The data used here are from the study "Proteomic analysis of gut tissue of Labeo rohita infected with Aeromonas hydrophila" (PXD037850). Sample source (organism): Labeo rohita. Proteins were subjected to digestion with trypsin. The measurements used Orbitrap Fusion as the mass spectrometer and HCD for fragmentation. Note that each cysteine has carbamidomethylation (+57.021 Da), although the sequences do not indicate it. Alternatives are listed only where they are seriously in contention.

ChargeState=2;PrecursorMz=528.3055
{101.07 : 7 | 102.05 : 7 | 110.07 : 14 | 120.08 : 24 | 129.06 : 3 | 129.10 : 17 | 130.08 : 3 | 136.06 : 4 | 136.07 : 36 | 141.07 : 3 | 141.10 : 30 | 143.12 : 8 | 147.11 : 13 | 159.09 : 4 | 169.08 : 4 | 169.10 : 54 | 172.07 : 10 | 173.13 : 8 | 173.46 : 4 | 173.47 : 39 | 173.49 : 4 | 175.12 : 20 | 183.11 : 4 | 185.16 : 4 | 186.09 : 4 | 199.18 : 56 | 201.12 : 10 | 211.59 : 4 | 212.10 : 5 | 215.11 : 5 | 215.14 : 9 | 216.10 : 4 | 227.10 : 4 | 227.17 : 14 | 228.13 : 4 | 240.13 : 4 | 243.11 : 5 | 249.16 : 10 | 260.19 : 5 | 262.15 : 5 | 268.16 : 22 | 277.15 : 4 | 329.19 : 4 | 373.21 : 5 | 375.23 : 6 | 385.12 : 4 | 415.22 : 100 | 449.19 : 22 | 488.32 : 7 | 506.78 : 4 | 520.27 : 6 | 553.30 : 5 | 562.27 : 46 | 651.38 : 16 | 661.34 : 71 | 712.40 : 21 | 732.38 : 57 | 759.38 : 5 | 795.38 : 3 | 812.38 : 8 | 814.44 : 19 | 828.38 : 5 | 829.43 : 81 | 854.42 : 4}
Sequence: LIPAVINCR
Estimated confidence: 60%
Lower-ranked matches: LLPAVINCR [25%]; LIPAVLNCR [10%]
Leucine and isoleucine cannot be told apart here.
Observed mass: 1054.596 Da
Identified fragments for the leading candidate:
141.10,int(PA-CO)
169.10,int(PA)
175.12,y1
199.18,a2
227.17,b2
228.13,int(IN)
268.16,int(PAV)
415.22,y7^2
449.19,y3
562.27,y4
661.34,y5
732.38,y6
829.43,y7